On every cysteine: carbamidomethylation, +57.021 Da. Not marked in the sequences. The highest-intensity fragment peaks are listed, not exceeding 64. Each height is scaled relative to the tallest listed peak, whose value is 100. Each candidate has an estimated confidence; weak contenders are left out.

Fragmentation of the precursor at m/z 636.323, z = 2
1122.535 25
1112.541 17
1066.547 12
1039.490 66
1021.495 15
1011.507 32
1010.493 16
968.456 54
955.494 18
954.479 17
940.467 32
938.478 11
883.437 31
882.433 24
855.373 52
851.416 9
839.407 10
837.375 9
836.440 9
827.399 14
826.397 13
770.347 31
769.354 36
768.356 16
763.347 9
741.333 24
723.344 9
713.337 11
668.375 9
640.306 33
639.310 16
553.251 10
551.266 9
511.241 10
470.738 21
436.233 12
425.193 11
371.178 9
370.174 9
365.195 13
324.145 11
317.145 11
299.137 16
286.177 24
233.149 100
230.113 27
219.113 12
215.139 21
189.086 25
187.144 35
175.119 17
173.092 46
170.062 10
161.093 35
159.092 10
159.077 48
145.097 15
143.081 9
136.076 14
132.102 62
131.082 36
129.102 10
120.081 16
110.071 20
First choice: TSQTWHGGIATI, probability 0.99
Calculated mass: 1270.6306 Da; Bond coverage: 8 of 11; Order not fixed by the main ion series: T1-S2, T4-W5
Peak identities: immonium H (110.071); y1 (132.102); internal AT-CO (145.097); immonium W (159.092); a2 (161.093); internal AT (173.092); b2 (189.086); y2-H2O (215.139); internal QT (230.113); y2 (233.149); y3-H2O (286.177); b3-H2O (299.137); b3 (317.145); internal WH (324.145); internal HGGI (365.195); internal TWH (425.193); b10-H2O(2+) (511.241); internal QTWH (553.251); y7 (668.375); a6 (713.337); b6 (741.333); y8-H2O (836.440); b8 (855.373); a9 (940.467); y9 (955.494); b9 (968.456); b10 (1039.490); b11-H2O (1122.535)

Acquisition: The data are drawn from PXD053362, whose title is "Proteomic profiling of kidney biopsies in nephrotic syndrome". Sample: Homo sapiens. Conditions of this sample: material: laser-microdissected kidney biopsy tissue (FFPE); clinical group: idiopathic nephrotic syndrome. Proteins were proteolysed with trypsin. Precursors were fragmented using HCD; instrument: Orbitrap Exploris 480.